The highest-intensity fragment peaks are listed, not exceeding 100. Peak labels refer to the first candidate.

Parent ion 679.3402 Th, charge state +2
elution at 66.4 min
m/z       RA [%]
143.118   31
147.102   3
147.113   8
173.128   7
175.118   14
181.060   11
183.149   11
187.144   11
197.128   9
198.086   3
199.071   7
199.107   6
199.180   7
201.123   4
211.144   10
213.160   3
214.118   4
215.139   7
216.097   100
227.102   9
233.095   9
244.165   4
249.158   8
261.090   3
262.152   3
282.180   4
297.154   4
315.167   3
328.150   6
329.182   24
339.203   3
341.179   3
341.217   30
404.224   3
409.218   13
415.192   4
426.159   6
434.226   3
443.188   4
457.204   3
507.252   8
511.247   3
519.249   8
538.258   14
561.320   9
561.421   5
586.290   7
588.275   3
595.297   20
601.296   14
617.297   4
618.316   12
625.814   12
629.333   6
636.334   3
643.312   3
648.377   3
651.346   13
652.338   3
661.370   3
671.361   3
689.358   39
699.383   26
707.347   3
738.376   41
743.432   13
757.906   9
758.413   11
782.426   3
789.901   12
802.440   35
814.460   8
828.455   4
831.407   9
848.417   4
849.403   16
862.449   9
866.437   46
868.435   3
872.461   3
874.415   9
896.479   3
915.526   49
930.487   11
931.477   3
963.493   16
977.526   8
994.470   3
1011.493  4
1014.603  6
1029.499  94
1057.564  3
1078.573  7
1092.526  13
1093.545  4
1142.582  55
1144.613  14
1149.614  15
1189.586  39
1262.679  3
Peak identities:
mz,ion
175.118,y1
198.086,b2-H2O
199.071,b2-NH3
216.097,b2
262.152,y2
329.182,b3
409.218,y3
538.258,y4
651.346,y5
738.376,y6
848.417,y7-H2O
849.403,y7-NH3
866.437,y7
1011.493,y8-H2O
1029.499,y8
1142.582,y9
First choice: SQIYQSIEFSR [confident]
Calculated mass: 1356.6674 Da
Intensity explained: 37%
Backbone bonds with an ion: 9 of 10
Observed mass: 1356.666 Da
Stretches of unproven order: S1-Q2
Probably mixed in: GDGNVLIAVDTAGR, 2+, precursor 679.36. Ions: y4 404.224, b5 443.188, y5 519.249, y6 618.316, y7 689.358, y8 802.440, y9 915.526

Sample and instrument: Sample: Homo sapiens. The sample: strain: NB4; material: cells; medium: RPMI-1640; method: label-free nanoLC-MS/MS, Q Exactive, Top10 HCD. The technique used to fragment the peptides was HCD.